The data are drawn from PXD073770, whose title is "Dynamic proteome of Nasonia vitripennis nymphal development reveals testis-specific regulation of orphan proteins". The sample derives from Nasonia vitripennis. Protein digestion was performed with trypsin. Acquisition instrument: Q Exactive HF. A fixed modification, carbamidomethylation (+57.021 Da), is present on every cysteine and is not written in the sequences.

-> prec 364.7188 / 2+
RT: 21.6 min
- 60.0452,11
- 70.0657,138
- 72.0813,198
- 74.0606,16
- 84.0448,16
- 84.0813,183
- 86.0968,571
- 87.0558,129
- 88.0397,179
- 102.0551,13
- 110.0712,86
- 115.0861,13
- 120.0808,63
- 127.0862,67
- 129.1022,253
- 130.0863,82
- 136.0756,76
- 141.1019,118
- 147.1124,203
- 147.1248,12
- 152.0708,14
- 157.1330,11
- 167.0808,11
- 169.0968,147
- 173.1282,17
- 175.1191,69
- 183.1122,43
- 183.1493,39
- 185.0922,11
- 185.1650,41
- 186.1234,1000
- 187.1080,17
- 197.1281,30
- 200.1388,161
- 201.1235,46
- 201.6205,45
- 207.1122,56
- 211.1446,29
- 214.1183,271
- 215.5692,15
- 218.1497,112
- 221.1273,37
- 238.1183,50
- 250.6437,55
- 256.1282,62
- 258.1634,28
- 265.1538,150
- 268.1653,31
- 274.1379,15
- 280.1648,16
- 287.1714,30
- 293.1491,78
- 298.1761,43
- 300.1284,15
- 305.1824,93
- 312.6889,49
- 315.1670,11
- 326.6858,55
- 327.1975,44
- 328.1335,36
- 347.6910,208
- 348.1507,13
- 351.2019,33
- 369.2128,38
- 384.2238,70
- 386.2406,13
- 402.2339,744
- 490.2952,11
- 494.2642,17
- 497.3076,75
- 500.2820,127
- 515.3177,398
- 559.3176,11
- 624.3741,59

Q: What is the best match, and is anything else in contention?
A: NVLPSAK (99%)

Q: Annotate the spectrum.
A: a2+ = 186.12 | y4+ = 402.23 | L/I immonium = 86.10 | y5+ = 515.32 | b2+ = 214.12 | y1-H2O+ = 129.10 | y1+ = 147.11 | V immonium = 72.08 | K-NH3 immonium = 84.08 | y2-H2O+ = 200.14 | P immonium = 70.07 | a1+ = 87.06 | y2+ = 218.15 | y3+ = 305.18 | y1-NH3+ = 130.09 | y5-H2O+ = 497.31 | y4-H2O+ = 384.22 | int(PSA) = 256.13 | int(PSA-H2O) = 238.12 | y2-NH3+ = 201.12 | y4++ = 201.62 | int(LPS) = 298.18 | int(LP-CO) = 183.15 | int(LPSA) = 369.21 | y3-H2O+ = 287.17 | int(LP) = 211.14 | y5++ = 258.16 | b5-NH3+ = 494.26 | int(LPS-H2O) = 280.16 | int(PS) = 185.09 | S immonium = 60.05 | int(PS-H2O) = 167.08